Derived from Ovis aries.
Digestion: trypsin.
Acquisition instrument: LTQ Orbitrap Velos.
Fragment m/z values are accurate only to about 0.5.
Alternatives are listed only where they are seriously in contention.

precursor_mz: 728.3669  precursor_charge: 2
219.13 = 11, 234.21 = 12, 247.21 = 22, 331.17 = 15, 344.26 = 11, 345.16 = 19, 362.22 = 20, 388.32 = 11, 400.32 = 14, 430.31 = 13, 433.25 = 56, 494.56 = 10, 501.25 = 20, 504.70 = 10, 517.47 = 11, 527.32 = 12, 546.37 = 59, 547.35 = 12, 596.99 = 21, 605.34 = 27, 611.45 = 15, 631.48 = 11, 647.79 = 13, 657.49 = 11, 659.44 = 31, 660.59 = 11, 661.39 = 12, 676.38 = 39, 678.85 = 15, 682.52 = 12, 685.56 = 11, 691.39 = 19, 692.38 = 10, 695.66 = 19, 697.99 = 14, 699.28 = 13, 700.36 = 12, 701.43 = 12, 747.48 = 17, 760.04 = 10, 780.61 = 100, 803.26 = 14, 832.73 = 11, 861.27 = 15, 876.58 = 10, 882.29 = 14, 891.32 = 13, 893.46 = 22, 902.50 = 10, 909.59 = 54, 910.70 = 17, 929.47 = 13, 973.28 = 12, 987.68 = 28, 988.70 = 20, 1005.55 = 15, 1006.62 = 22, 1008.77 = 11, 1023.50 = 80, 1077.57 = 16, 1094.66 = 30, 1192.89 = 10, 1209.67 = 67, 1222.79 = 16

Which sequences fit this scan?
VFWNEAYLAQSK
Reliability: almost certain, 99%

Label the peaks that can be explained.
219.13 a2; 234.21 y2; 247.21 b2; 344.26 y3-H2O; 345.16 y3-NH3; 362.22 y3; 433.25 y4 or b3; 546.37 y5; 605.34 y10(2+); 659.44 b5-NH3; 660.59 b5-NH3 13C; 676.38 b5; 678.85 y11(2+); 747.48 b6; 780.61 y7; 893.46 b7-NH3; 909.59 y8; 910.70 y8 13C; 1005.55 b8-H2O or y9-H2O; 1006.62 b8-NH3 or y9-NH3; 1023.50 y9; 1077.57 b9-NH3; 1094.66 b9; 1209.67 y10; 1222.79 b10

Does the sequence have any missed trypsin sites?
Zero missed sites.